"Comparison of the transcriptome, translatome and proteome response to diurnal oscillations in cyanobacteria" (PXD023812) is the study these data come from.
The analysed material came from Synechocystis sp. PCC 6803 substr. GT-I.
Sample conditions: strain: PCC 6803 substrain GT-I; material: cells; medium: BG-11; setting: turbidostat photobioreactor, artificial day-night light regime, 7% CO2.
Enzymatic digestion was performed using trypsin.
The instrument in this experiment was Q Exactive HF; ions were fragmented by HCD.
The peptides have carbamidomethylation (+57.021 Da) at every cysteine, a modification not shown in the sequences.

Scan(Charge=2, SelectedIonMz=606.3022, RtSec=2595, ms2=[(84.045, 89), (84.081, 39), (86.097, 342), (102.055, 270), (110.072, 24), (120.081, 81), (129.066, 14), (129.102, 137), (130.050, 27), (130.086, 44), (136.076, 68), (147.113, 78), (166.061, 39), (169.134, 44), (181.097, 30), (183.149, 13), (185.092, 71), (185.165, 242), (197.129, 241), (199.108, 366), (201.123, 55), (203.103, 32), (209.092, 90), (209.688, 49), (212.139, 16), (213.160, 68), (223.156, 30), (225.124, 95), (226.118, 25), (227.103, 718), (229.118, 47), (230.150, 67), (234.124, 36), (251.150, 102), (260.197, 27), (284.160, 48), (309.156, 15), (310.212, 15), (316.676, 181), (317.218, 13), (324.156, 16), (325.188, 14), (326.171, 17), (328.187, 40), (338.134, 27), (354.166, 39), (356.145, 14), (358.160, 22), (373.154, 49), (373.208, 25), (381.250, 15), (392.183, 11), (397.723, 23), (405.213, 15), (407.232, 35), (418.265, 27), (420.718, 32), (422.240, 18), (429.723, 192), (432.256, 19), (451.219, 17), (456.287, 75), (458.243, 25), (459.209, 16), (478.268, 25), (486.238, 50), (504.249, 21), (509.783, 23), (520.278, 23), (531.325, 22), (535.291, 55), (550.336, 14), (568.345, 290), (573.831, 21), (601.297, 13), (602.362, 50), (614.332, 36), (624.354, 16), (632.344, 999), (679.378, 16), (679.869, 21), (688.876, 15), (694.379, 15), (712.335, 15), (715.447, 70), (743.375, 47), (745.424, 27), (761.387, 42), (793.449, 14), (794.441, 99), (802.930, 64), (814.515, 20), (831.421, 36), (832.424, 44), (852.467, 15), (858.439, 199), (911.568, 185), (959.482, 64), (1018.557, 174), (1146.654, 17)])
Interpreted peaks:
| m/z | ion |
|---|---|
| 147.11 | y1 +K |
| 260.20 | y2 +L |
| 407.23 | y3 +M(ox) |
| 478.27 | y4 +A |
| 535.29 | y5 +G |
| 632.34 | y6 +P |
| 316.68 | y6++ |
| 761.39 | y7 +E |
| 858.44 | y8 +P |
| 429.72 | y8++ |
| 225.12 | b2 +(pyro)-QL |
| 354.17 | b3 +E |
| 451.22 | b4 +P |
| 129.10 | y1-H2O |
| 130.09 | y1-NH3 |
| 568.35 | y6-CH4SO |
| 743.38 | y7-H2O |
| 794.44 | y8-CH4SO |
| 397.72 | y8-CH4SO++ |
| 420.72 | y8-H2O++ |
| 84.05 | a1 |
| 197.13 | a2 |
| 326.17 | a3 |
| 226.12 | internal-PGA |
| 324.16 | internal-PEP |
| 338.13 | internal-EPE-H2O |
| 356.15 | internal-EPE |
| 373.15 | internal-PGAM(ox) |
| 486.24 | internal-PGAM(ox)L |
| 84.08 | immonium K-NH3 |
| 86.10 | immonium L/I |
| 102.06 | immonium E |
Ranked matches:
* (pyro)-QLEPEPGAM(ox)LK 99%
Explained intensity: 50%
Backbone bonds with an ion: 9 of 10
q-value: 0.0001
Protein's organism: Synechocystis sp.
Precursor neutral mass: 1210.590 Da
Looks chimeric with: LVDLETKPQVFETGIK, charge 3, m/z 606.34; its peaks: b2 213.16, y3 317.22, b3 328.19, y4 418.27, y6 694.38, y7 793.45, y9 1018.56, y10 1146.65